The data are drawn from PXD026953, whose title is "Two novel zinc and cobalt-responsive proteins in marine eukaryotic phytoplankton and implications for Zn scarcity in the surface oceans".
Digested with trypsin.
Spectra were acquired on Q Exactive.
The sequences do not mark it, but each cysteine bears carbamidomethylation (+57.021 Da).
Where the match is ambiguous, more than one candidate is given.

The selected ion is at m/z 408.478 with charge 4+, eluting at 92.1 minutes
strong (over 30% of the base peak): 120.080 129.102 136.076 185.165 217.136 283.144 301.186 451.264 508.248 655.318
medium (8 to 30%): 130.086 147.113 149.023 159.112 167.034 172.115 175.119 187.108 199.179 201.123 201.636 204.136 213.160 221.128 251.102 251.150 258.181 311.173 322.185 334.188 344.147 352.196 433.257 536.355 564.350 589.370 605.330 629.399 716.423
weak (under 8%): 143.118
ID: IHTVLISTQHAEPGK
Probability correct: 99%
Modifications: none
Elemental formula: C72H119N21O22
Calculated monoisotopic mass: 1629.8839 Da
Bond coverage: 8 of 14
Source protein: methionine adenosyltransferase (AMS1, B8BY55)
Location: 198-212
Peak assignments: y1-H2O at 129.102, y1-NH3 at 130.086, y1 at 147.113, y2-NH3 at 187.108, y2 at 204.136, b2 at 251.150, y3 at 301.186, b3-H2O at 334.188, b3 at 352.196, b8^2 at 433.257, b4 at 451.264, a5 at 536.355, b5 at 564.350